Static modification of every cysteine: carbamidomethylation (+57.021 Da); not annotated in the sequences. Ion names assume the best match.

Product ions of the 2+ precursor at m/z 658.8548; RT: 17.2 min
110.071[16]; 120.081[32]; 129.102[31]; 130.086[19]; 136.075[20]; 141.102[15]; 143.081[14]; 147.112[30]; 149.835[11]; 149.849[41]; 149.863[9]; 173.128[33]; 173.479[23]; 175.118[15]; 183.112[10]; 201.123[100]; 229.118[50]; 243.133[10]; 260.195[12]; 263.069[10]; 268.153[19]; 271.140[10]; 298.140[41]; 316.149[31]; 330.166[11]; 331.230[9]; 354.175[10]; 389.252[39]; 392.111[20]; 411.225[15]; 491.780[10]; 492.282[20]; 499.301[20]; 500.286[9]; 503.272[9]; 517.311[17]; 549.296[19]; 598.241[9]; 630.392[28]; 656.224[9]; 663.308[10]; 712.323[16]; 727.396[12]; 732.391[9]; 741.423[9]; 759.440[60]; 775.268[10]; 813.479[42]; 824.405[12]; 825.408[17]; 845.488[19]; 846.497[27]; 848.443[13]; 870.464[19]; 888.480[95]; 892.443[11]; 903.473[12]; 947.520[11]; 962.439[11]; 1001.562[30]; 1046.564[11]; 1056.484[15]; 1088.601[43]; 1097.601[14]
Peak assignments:
- 147.112: y1 +K
- 389.252: y2 +K[GG]
- 517.311: y3 +Q
- 630.392: y4 +I
- 759.440: y5 +E
- 888.480: y6 +E
- 1001.562: y7 +L
- 1088.601: y8 +S
- 229.118: b2 +DL
- 316.149: b3 +S
- 129.102: y1-H2O
- 130.086: y1-NH3
- 499.301: y3-H2O
- 500.286: y3-NH3
- 741.423: y5-H2O
- 870.464: y6-H2O
- 492.282: y7-H2O++
- 298.140: b3-H2O
- 411.225: b4-H2O
- 201.123: a2
- 243.133: internal LE
- 330.166: internal SLE
Best hit: DLSLEEIQK[GG]K
Reliability: near certain, 99%
Mods: a diglycine remnant of ubiquitin on K9
Formula: C56H97N15O21
Theoretical neutral mass: 1315.6983 Da
Matched intensity: 52%
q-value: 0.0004
Measured neutral mass: 1315.695 Da
Residues the ladder does not order: D1-L2

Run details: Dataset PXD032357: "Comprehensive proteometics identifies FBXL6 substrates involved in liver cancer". This one is from Mus musculus. Sample details: material: liver tissue; health: hepatocellular carcinoma. The protease here was trypsin. Note that the data were acquired on Orbitrap Fusion with HCD fragmentation.